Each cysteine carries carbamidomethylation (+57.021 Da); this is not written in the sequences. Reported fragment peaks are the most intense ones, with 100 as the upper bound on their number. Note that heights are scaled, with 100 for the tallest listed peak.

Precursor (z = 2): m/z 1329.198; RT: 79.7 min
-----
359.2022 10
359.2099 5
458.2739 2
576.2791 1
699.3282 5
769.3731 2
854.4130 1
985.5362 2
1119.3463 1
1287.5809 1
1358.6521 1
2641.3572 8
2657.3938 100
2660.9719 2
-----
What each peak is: 359.2022 -> y_3 +PSR; 458.2739 -> y_4 +V; 985.5362 -> y_10; 699.3282 -> b_7; 2657.3938 -> precursor
Sequence: ALDDANVSIAIINNTFASQAGLVPSR
ID confidence: possible
Observed mass: 2656.381 Da

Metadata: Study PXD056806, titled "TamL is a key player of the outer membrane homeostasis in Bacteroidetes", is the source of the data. The material is from Flavobacterium johnsoniae. Experimental condition: medium: CYE medium. Digestion of the proteins employed trypsin. The mass spectrometer used for acquisition was timsTOF Pro.